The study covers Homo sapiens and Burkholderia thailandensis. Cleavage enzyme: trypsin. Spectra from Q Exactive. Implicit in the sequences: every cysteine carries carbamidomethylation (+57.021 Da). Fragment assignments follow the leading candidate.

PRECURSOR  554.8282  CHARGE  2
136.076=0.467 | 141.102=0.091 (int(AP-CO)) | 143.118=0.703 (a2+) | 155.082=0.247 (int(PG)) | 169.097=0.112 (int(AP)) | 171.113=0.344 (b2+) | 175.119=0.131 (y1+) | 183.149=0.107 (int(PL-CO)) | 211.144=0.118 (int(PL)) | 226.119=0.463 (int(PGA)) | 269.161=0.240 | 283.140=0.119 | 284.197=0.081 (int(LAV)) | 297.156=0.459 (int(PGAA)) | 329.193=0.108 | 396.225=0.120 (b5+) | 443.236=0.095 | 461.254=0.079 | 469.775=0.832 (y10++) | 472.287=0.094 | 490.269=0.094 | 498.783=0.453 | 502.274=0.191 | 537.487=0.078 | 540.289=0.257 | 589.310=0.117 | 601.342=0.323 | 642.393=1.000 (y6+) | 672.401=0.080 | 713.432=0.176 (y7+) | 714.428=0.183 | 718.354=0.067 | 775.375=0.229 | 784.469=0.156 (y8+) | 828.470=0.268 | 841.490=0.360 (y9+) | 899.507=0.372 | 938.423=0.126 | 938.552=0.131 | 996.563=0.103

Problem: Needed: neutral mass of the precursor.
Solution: Neutral mass = 2 × (m/z − 1.00728) = 1107.642 Da.

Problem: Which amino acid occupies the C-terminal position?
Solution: Residue: arginine (R).

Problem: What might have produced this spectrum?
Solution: AVPGAAPLAVSR
Confidence: secure

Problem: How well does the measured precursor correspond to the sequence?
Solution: By calculation the m/z is 554.8273, which means an error of +1.6 ppm.